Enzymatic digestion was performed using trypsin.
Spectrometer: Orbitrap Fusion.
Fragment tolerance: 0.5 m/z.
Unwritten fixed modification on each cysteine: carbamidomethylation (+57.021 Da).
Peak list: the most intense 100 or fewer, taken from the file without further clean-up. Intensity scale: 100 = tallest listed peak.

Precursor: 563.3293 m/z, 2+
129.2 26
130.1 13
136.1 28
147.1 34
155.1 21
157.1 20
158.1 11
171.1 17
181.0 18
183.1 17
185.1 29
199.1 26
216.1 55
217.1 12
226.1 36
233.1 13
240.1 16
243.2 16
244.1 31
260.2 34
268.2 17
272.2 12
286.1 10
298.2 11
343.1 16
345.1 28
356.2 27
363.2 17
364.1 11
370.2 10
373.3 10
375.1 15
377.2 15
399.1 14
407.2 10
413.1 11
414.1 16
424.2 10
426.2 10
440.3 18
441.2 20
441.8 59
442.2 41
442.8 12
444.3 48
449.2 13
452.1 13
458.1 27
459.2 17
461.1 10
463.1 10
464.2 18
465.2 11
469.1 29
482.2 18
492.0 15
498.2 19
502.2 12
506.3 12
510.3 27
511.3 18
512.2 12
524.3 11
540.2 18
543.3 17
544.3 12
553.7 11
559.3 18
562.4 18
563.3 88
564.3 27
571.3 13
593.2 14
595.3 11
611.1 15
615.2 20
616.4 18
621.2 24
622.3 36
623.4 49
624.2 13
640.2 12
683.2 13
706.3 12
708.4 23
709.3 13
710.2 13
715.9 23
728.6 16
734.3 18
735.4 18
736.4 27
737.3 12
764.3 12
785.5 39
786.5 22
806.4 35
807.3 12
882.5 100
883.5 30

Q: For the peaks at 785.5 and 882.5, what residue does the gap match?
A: Peak-to-peak difference 97.0; matches proline (P), residue mass 97.1.

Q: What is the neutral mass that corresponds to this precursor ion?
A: Subtract 1.00728 from the m/z and multiply the result by 2: 1124.644 Da.

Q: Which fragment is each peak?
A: y1 (147.1) | y2 (260.2) | y3 (373.3) | y4 (502.2) | y7 (785.5) | y8 (882.5) | y8^2 (441.8) | b2 (244.1) | y2-NH3 (243.2) | b2-H2O (226.1) | a2 (216.1) | y7 isotope (786.5) | y8 isotope (883.5)

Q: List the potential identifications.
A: NEPGILELLK
Certainty: secure, 99%

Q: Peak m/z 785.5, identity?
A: That's y7 at m/z 785.5, in other words the last 7 residues (GILELLK), charge 1+.